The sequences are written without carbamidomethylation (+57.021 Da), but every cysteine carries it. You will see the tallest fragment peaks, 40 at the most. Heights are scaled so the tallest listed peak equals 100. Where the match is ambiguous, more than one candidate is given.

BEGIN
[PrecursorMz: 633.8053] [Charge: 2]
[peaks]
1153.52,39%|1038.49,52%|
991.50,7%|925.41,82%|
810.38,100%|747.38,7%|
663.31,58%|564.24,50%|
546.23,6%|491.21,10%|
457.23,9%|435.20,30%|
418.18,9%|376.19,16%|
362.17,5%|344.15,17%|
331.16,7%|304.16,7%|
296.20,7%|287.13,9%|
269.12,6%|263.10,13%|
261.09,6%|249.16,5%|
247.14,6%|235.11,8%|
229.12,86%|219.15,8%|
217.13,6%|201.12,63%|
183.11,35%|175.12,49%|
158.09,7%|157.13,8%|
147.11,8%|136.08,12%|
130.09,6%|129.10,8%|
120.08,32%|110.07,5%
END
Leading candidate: LDLDFVEMER
ID confidence: 99%
PTMs: none; Formula: C55H87N13O19S; Mass error: -0.1 ppm; Intensity explained: 86%; Precursor neutral mass: 1265.596 Da
Matched peaks: 120.08: Imm-F, 158.09: y(1)-NH3, 175.12: y(1), 201.12: a(2), 219.15: int FV-CO, 229.12: b(2), 235.11: int DF-CO, 247.14: int FV, 261.09: int EM, 263.10: int DF, 287.13: y(2)-NH3, 304.16: y(2), 344.15: int DLD, 362.17: int DFV, 376.19: int LDF, 418.18: y(3)-NH3, 435.20: y(3), 457.23: b(4), 491.21: int DLDF, 546.23: y(4)-H2O, 564.24: y(4), 663.31: y(5), 810.38: y(6), 925.41: y(7), 1038.49: y(8), 1153.52: y(9)

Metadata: The study covers Spodoptera frugiperda and Trichoplusia ni. Sample details: strain: Sf21; material: cells; extract: tryptic peptides, high pH reversed-phase prefractionated; method: MaxQuant Andromeda peak list, HCD FTMS. Protein cleavage by trypsin. The peak lists were processed by MaxQuant, which moves fragments of known charge to their 1+ m/z.